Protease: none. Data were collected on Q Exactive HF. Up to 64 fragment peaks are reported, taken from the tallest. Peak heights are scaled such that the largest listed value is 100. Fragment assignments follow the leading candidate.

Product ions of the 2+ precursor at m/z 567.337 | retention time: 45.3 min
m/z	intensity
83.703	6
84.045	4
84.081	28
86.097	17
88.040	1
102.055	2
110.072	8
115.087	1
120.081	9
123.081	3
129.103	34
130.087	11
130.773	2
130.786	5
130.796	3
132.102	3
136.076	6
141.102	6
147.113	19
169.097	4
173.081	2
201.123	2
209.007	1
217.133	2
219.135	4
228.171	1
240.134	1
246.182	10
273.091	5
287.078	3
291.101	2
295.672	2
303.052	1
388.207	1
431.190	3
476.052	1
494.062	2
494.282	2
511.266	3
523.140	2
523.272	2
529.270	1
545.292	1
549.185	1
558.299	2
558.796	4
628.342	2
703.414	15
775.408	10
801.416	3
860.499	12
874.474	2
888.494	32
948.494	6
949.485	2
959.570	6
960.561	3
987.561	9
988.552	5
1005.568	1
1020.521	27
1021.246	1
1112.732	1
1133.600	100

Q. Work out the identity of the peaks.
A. y1-H2O (129.10), b7 (888.49), K-NH3 immonium (84.08), y1 (147.11), L/I immonium (86.10), y6-NH3 (703.41), a7 (860.50), y1-NH3 (130.09), y2 (246.18), b6 (775.41), F immonium (120.08), b8 (987.56), a8 (959.57), y8-NH3 (988.55), E-H2O immonium (84.05), b4-H2O (511.27), E immonium (102.06), b5 (628.34), b8^2 (494.28), y8 (1005.57), D immonium (88.04), b2-H2O (240.13), y2-H2O (228.17), b4 (529.27), b6^2 (388.21)

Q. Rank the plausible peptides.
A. KERDVFLVK, almost certain

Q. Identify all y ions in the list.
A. y1, y2 and y8.

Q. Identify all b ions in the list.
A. b4, b5, b6, b7 and b8.

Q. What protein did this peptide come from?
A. Set1/Ash2 histone methyltransferase complex subunit ASH2 (ASH2L, Q9UBL3), residues 229 to 237.